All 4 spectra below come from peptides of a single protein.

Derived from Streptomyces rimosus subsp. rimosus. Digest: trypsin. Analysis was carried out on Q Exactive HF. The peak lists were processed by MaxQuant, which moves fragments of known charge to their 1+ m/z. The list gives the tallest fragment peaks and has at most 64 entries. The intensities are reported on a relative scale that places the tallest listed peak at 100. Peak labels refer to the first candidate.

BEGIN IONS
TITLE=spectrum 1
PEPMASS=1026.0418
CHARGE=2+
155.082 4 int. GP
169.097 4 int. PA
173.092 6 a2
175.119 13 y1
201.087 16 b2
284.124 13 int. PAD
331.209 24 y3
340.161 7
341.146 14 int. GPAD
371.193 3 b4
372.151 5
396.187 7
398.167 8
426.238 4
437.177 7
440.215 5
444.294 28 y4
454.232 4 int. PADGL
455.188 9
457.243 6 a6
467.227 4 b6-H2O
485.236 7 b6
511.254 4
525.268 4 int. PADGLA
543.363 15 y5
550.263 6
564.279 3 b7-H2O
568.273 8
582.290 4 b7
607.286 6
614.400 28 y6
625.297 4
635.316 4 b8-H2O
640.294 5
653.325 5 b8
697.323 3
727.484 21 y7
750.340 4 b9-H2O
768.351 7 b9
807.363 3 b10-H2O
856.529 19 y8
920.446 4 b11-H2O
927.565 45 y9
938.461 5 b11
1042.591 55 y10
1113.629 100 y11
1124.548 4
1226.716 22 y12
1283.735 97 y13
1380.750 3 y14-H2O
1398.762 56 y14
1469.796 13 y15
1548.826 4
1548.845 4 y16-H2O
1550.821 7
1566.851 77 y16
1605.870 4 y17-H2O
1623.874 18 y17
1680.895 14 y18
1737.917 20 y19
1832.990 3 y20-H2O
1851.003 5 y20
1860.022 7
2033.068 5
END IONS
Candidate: AELGGGPADGLADAEIAVLGVR
Confidence: almost certain

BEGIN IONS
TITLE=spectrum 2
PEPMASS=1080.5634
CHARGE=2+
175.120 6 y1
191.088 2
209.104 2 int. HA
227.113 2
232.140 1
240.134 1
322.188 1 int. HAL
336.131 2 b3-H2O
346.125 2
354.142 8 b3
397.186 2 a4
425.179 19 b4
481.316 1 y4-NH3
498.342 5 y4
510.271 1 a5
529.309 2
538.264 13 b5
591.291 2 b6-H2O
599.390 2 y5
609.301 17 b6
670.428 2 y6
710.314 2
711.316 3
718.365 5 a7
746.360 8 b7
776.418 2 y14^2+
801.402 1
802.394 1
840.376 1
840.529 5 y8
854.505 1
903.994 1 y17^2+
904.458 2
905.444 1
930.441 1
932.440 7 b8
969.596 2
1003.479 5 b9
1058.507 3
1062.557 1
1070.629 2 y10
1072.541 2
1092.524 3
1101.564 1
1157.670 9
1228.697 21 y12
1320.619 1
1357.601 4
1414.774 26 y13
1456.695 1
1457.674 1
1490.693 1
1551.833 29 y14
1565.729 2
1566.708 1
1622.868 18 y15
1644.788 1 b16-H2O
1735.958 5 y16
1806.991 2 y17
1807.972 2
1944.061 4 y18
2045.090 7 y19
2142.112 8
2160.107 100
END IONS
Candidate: DTHALAHWASTEGLATPLLR
Confidence: almost certain

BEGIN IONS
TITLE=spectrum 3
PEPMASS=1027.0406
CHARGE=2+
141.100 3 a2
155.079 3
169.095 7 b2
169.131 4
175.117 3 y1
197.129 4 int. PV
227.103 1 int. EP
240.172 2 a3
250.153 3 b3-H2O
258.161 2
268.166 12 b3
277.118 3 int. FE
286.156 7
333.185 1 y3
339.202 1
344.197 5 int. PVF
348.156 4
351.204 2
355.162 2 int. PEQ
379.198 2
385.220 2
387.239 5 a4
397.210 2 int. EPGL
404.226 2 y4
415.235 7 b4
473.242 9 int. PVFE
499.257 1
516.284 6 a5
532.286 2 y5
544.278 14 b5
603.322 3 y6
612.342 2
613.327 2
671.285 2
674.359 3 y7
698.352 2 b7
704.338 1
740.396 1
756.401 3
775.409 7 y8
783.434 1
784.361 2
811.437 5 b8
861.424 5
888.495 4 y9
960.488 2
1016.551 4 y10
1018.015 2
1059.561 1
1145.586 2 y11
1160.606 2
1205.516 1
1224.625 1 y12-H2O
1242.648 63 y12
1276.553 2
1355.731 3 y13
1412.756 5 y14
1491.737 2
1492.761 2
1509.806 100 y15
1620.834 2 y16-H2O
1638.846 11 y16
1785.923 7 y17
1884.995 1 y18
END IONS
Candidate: APVFEPGLPEQLTAAQATGR
Confidence: almost certain

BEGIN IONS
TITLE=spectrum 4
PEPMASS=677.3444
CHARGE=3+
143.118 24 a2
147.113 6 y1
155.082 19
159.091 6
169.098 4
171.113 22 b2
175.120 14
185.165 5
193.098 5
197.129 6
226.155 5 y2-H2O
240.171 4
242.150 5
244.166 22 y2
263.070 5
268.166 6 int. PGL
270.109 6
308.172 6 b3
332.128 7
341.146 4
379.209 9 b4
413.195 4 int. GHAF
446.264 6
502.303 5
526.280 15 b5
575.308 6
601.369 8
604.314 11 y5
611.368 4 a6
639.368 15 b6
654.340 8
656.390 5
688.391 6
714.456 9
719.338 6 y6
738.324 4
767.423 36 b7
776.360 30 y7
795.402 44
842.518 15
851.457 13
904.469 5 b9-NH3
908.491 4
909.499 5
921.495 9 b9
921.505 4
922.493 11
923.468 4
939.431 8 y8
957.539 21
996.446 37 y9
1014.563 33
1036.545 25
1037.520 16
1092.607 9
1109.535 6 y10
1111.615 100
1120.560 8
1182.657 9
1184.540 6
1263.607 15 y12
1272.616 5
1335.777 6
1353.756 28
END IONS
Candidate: IGHAFLQPGLGYGDSC[Carbamidomethyl]LPK
Confidence: almost certain

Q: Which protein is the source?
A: UDP-glucose 6-dehydrogenase (ywqF1, A0ABY3Z2H8).

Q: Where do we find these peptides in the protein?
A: APVFEPGLPEQLTAAQATGR (44-63), IGHAFLQPGLGYGDSCLPK (241-259), DTHALAHWASTEGLATPLLR (260-279), AELGGGPADGLADAEIAVLGVR (298-319).

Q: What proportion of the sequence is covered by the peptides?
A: 81 of the 475 residues, or 17%.